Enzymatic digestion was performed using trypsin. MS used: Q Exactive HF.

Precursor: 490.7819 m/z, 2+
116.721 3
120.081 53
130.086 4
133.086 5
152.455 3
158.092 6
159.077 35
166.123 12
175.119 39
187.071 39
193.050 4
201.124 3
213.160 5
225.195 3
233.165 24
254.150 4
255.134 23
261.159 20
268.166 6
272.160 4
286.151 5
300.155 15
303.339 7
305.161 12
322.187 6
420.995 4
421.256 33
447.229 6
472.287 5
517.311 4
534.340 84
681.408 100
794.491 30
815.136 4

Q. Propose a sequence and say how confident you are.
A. N[Deamidated]ALFIVFR - near certain

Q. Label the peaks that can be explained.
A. 120.081 imm. F | 158.092 y1-NH3 | 159.077 a2 | 175.119 y1 | 187.071 b2 | 213.160 int(IV) | 233.165 int(LF-CO) | 261.159 int(LF) | 272.160 a3 | 300.155 b3 | 305.161 y2-NH3 | 322.187 y2 | 421.256 y3 | 517.311 y4-NH3 | 534.340 y4 | 681.408 y5 | 794.491 y6

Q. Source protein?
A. Signal peptide, CUB and EGF-like domain-containing protein 1 (Scube1, A0A2B4RTK8), residues 122 to 129.